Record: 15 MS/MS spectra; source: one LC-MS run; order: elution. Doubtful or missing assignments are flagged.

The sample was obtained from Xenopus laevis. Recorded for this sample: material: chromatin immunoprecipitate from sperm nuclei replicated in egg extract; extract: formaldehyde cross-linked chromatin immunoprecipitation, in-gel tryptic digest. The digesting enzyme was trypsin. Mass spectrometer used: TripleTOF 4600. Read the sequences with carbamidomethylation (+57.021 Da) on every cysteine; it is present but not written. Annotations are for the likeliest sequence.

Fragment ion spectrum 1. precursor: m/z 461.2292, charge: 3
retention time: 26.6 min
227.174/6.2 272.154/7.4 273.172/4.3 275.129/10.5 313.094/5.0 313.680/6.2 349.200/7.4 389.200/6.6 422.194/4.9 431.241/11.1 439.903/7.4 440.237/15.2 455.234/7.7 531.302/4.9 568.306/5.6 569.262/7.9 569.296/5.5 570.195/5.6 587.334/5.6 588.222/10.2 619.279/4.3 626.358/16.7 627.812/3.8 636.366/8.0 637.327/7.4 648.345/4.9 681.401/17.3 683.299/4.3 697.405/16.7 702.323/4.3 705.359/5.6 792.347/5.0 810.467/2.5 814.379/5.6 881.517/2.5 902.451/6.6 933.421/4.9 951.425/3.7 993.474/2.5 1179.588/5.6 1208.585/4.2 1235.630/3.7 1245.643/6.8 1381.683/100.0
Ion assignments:
| m/z | ion |
|---|---|
| 431.24 | y3+ |
| 568.31 | y4+ |
| 814.38 | b7+ |
| 951.43 | b8+ |
| 570.20 | b5-H2O+ |
| 933.42 | b8-H2O+ |
Plausible peptides: {"HSM(+15.99)ESLIHHFK": "long shot, 30%"}

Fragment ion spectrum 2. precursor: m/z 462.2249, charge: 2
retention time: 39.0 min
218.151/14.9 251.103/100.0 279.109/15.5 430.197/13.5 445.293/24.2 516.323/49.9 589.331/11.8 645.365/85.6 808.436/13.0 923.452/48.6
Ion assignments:
| m/z | ion |
|---|---|
| 218.15 | y2+ |
| 516.32 | y6+ |
| 645.37 | y7+ |
| 808.44 | y8+ |
| 251.10 | a2+ |
| 923.45 | precursor+ |
Plausible peptides: {"DYEAGGIAK": "likely, 75%"}

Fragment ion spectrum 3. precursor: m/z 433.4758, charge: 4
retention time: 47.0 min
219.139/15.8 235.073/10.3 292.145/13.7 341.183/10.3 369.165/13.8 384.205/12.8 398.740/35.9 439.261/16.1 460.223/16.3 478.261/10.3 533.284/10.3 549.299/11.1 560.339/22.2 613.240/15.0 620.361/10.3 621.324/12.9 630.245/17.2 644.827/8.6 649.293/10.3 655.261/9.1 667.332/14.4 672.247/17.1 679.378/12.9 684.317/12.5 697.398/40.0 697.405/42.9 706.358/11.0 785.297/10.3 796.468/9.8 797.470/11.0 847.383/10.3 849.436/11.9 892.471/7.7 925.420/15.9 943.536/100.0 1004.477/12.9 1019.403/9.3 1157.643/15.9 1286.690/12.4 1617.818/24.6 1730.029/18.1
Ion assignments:
| m/z | ion |
|---|---|
| 560.34 | y5+ |
| 697.40 | y6+ |
| 796.47 | y7+ |
| 398.74 | y7++ |
| 943.54 | y8+ |
| 1157.64 | y10+ |
| 1286.69 | y11+ |
| 679.38 | y6-H2O+ |
| 672.25 | b6-NH3+ |
| 384.21 | int FVH |
Plausible peptides: {"NDSKEDVFVHQTAIK": "very likely, 90%"}

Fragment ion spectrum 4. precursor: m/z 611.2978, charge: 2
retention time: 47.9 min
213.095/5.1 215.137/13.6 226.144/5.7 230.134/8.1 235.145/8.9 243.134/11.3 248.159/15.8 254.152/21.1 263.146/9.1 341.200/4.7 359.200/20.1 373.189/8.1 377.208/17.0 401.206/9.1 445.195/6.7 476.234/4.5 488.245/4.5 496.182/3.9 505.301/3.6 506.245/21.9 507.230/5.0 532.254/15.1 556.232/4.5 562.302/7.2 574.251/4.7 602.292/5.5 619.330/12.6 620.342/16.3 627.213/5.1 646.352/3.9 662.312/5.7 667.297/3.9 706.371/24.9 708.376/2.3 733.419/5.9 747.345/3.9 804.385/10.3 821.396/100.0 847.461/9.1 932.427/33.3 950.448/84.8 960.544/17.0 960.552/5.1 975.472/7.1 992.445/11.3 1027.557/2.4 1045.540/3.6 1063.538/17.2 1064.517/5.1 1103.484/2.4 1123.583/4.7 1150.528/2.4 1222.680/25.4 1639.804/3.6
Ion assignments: no ion series assigned
Plausible peptides: unidentified

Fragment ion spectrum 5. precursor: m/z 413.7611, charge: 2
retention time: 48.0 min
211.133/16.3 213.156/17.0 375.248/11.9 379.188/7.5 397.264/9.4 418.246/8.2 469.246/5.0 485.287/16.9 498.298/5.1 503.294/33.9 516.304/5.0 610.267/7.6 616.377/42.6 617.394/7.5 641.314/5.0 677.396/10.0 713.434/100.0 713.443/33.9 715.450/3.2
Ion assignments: no ion series assigned
Plausible peptides: unidentified

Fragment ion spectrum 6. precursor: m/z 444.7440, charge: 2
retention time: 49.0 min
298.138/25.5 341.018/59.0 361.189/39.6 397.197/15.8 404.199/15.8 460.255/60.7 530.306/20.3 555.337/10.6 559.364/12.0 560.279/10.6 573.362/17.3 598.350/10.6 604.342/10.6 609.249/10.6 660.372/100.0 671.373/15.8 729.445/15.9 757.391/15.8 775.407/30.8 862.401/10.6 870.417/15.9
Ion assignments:
| m/z | ion |
|---|---|
| 361.19 | y3+ |
| 460.26 | y4+ |
| 660.37 | y6+ |
| 775.41 | y7+ |
| 757.39 | y7-H2O+ |
Plausible peptides: {"LDTVVGER": "likely, 80%"}

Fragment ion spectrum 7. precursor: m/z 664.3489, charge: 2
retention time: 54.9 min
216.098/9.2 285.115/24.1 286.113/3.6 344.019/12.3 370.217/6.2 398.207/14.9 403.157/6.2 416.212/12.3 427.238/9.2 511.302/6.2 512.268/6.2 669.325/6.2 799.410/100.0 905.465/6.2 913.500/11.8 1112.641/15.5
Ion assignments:
| m/z | ion |
|---|---|
| 799.41 | y7+ |
| 216.10 | b2+ |
| 416.21 | b4+ |
| 285.12 | b3-H2O+ |
| 398.21 | b4-H2O+ |
| 512.27 | b5-NH3+ |
Plausible peptides: {"SQSLLPSQNEPK": "very likely, 90%"}

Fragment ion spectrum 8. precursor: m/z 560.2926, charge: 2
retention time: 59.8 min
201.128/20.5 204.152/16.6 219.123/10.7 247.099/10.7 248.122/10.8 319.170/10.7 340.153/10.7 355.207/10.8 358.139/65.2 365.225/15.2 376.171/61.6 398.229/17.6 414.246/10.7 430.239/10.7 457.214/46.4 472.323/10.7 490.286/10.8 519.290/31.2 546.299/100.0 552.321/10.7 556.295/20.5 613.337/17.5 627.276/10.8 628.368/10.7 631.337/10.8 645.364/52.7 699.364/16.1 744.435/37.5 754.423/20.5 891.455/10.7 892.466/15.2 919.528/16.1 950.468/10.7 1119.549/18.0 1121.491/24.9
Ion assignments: no ion series assigned
Plausible peptides: no peptide assigned

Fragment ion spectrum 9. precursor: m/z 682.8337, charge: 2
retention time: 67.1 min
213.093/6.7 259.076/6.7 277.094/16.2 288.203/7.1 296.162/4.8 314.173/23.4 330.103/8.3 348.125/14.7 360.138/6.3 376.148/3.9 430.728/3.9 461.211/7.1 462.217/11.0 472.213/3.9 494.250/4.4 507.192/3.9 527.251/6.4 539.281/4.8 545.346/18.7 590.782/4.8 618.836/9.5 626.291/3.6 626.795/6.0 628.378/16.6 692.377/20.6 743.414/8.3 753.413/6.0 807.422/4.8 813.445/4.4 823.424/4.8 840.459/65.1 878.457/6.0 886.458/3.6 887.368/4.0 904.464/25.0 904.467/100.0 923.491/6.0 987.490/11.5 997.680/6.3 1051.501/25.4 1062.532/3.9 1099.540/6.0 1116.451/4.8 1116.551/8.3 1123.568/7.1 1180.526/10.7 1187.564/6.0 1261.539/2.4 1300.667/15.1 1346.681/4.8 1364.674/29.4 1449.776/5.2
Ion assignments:
| m/z | ion |
|---|---|
| 288.20 | y2+ |
| 545.35 | y5+ |
| 692.38 | y6+ |
| 807.42 | y7+ |
| 904.46 | y8+ |
| 1051.50 | y9+ |
| 1180.53 | y10+ |
| 590.78 | y10++ |
| 626.29 | y11++ |
| 314.17 | b3+ |
| 461.21 | b4+ |
| 628.38 | y6-CH4SO+ |
| 743.41 | y7-CH4SO+ |
| 840.46 | y8-CH4SO+ |
| 886.46 | y8-H2O+ |
| 296.16 | b3-H2O+ |
| 348.13 | int AEM(+15.99) |
Plausible peptides: {"IAEM(+15.99)PDM(+15.99)GSILR": "near certain, 99%"}

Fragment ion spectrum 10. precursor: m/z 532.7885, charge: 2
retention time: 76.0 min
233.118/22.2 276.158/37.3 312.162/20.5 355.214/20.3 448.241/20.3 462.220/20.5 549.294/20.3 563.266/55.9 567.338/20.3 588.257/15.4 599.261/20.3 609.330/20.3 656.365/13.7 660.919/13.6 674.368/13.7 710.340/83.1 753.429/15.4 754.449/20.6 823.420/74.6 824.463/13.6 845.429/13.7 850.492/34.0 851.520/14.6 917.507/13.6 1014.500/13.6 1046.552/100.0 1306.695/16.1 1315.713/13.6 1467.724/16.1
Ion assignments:
| m/z | ion |
|---|---|
| 276.16 | y2+ |
| 462.22 | y4+ |
| 563.27 | y5+ |
| 710.34 | y6+ |
| 823.42 | y7+ |
Plausible peptides: {"QLLFTADEK": "near certain, 99%"}

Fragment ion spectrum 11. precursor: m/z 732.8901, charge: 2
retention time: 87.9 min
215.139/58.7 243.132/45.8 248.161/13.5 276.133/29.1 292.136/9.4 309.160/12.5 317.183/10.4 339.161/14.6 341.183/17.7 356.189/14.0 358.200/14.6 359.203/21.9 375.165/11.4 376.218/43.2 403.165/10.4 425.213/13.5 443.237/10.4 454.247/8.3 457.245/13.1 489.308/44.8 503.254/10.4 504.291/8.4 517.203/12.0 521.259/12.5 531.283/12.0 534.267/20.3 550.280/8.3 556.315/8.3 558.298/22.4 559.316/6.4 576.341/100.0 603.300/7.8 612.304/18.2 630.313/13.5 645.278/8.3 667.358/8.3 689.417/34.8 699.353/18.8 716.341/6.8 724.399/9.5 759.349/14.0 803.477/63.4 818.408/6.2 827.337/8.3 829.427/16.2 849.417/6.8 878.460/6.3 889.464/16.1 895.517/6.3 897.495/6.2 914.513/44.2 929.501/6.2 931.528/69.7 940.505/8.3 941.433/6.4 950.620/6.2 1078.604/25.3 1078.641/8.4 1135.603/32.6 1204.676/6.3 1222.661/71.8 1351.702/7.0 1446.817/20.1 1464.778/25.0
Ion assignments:
| m/z | ion |
|---|---|
| 248.16 | y2+ |
| 376.22 | y3+ |
| 489.31 | y4+ |
| 576.34 | y5+ |
| 689.42 | y6+ |
| 803.48 | y7+ |
| 931.53 | y8+ |
| 1078.60 | y9+ |
| 1135.60 | y10+ |
| 1222.66 | y11+ |
| 1351.70 | y12+ |
| 243.13 | b2+ |
| 534.27 | b5+ |
| 889.46 | b8+ |
| 559.32 | y5-NH3+ |
| 914.51 | y8-NH3+ |
| 531.28 | y9-NH3++ |
| 603.30 | y11-NH3++ |
| 667.36 | y12-H2O++ |
| 645.28 | b6-NH3+ |
| 759.35 | b7-NH3+ |
| 215.14 | a2+ |
| 1464.78 | precursor+ |
Plausible peptides: {"LESGFQNLSIQTK": "near certain, 99%"}

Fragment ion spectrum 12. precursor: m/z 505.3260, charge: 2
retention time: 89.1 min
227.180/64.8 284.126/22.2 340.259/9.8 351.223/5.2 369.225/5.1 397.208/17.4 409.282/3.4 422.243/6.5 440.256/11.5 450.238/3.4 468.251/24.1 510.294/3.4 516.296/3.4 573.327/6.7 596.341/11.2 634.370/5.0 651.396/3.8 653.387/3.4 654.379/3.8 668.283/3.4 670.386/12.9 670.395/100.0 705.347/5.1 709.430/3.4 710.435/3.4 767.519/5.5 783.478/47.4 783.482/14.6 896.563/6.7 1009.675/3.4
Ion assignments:
| m/z | ion |
|---|---|
| 670.39 | y5+ |
| 783.48 | y6+ |
| 896.56 | y7+ |
| 340.26 | b3+ |
Plausible peptides: {"LLIRHMVK": "very likely, 85%"}

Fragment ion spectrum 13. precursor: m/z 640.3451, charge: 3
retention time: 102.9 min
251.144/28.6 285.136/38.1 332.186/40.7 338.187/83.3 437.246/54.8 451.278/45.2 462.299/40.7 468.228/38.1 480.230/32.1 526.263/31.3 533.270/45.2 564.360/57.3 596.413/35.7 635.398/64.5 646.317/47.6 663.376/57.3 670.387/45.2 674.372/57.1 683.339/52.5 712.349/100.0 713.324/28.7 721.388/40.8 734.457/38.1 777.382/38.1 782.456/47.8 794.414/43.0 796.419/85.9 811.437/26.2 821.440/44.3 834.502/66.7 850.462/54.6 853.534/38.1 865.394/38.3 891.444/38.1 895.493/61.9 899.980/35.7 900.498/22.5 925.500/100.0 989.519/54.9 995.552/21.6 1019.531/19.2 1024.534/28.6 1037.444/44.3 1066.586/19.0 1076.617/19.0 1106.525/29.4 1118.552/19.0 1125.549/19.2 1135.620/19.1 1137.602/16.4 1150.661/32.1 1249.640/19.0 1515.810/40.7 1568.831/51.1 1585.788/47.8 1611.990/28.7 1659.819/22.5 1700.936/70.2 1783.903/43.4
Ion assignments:
| m/z | ion |
|---|---|
| 683.34 | y6+ |
| 796.42 | y7+ |
| 895.49 | y8+ |
| 285.14 | b2+ |
| 712.35 | b6+ |
| 1024.53 | b9+ |
Plausible peptides: {"HFIQEGVNVVLSQSYAK": "very likely, 90%"}

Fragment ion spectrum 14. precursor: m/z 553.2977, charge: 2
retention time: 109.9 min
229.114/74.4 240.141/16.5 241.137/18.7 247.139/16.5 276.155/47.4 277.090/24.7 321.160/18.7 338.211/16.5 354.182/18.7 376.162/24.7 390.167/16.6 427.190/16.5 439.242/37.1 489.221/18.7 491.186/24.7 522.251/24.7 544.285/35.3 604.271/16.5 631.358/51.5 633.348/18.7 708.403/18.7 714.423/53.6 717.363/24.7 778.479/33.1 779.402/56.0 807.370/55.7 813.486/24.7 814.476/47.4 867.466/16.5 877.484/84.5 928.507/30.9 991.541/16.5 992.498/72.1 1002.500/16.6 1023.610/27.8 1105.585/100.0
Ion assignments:
| m/z | ion |
|---|---|
| 276.16 | y2+ |
| 631.36 | y5+ |
| 877.48 | y7+ |
| 439.24 | y7++ |
| 992.50 | y8+ |
| 229.11 | b2+ |
| 604.27 | b5+ |
| 544.29 | precursor-H2O++ |
| 1105.59 | precursor+ |
| 390.17 | int M(+15.99)EL |
Plausible peptides: {"LDVM(+15.99)ELLEK": "likely, 75%"}

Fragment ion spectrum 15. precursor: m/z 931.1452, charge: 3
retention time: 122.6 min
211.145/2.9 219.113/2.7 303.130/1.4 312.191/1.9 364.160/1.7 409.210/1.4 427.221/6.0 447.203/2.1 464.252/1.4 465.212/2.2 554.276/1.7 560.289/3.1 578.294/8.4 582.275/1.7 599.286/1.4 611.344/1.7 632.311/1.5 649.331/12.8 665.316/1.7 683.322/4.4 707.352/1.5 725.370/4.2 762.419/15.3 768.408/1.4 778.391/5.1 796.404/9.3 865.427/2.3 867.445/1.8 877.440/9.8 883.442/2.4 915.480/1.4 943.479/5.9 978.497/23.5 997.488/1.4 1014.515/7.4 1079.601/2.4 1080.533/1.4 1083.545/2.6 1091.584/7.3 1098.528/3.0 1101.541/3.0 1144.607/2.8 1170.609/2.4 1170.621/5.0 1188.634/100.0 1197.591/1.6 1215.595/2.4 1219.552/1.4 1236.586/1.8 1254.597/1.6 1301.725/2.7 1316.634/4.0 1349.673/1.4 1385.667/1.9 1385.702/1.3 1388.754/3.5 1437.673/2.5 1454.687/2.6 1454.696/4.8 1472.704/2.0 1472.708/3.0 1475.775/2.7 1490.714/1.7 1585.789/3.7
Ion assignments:
| m/z | ion |
|---|---|
| 464.25 | y4+ |
| 578.29 | y5+ |
| 649.33 | y6+ |
| 762.42 | y7+ |
| 877.44 | y8+ |
| 978.50 | y9+ |
| 1091.58 | y10+ |
| 1188.63 | y11+ |
| 1301.73 | y12+ |
| 1388.75 | y13+ |
| 1475.78 | y14+ |
| 219.11 | b2+ |
| 582.28 | b5+ |
| 683.32 | b6+ |
| 796.40 | b7+ |
| 943.48 | b8+ |
| 1014.52 | b9+ |
| 1101.54 | b10+ |
| 1215.60 | b11+ |
| 1316.63 | b12+ |
| 1490.71 | b14+ |
| 560.29 | y5-H2O+ |
| 632.31 | y6-NH3+ |
| 1170.61 | y11-H2O+ |
| 665.32 | b6-H2O+ |
| 778.39 | b7-H2O+ |
| 1083.55 | b10-H2O+ |
| 1197.59 | b11-H2O+ |
| 599.29 | b11-H2O++ |
| 1385.67 | b13-H2O+ |
| 1472.70 | b14-H2O+ |
| 1585.79 | b15-H2O+ |
| 554.28 | a5+ |
| 768.41 | a7+ |
| 915.48 | a8+ |
| 211.15 | int LP |
| 427.22 | int PITD |
| 465.21 | int PEHT |
| 611.34 | int PITDIA |
| 725.37 | int PEHTIF |
Plausible peptides: {"FAPEHTIFASNTSSLPITDIANSTTR": "near certain, 99%"}